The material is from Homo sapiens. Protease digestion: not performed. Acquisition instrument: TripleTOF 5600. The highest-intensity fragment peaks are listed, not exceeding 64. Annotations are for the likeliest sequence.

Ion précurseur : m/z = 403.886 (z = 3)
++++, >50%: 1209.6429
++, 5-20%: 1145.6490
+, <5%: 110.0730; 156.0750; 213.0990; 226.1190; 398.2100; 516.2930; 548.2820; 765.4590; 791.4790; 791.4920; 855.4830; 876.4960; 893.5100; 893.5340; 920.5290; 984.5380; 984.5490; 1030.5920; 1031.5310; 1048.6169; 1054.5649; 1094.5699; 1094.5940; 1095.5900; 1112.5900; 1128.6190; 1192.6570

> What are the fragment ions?
110.0730 is immonium H; 156.0750 is y(1); 213.0990 is y(2); 226.1190 is b(2); 398.2100 is prec-NH3+++; 548.2820 is y(9)-NH3++; 791.4920 is y(7)-CH4SO; 855.4830 is y(7); 920.5290 is y(8)-CH4SO; 984.5380 is y(8); 1054.5649 is b(9); 1094.5699 is y(9)-H2O; 1112.5900 is y(9); 1209.6429 is prec

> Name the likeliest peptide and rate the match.
PQEM[Oxidation]LRLLGH, 99%